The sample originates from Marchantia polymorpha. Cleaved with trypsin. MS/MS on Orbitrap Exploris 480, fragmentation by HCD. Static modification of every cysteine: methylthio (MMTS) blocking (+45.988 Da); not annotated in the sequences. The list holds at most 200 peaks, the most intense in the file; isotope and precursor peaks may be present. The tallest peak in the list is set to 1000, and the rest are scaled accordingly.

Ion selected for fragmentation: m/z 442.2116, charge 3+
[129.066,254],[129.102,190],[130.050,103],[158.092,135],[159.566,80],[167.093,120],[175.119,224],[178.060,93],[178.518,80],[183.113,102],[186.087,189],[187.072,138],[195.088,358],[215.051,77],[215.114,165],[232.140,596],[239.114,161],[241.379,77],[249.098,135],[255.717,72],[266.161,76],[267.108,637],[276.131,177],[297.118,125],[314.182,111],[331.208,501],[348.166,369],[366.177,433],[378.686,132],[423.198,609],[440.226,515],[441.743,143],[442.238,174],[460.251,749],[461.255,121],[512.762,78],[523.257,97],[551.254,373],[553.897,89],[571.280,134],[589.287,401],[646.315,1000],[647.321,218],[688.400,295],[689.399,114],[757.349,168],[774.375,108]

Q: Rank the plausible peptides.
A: HEVGQQGEEVGR (0.99)

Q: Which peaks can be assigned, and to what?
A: 175.119 y(1), 232.140 y(2), 331.208 y(3), 460.251 y(4), 589.287 y(5), 646.315 y(6), 774.375 y(7), 267.108 b(2), 366.177 b(3), 423.198 b(4), 551.254 b(5), 276.131 b(5)++, 158.092 y(1)-NH3, 215.114 y(2)-NH3, 314.182 y(3)-NH3, 442.238 y(4)-H2O, 571.280 y(5)-H2O, 757.349 y(7)-NH3, 378.686 y(7)-H2O++, 249.098 b(2)-H2O, 348.166 b(3)-H2O, 239.114 a(2), 186.087 internal-GQ, 187.072 internal-GE, 461.255 y(4) isotope, 647.321 y(6) isotope

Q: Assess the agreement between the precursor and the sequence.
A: Expected m/z 442.2129; deviation -2.8 ppm.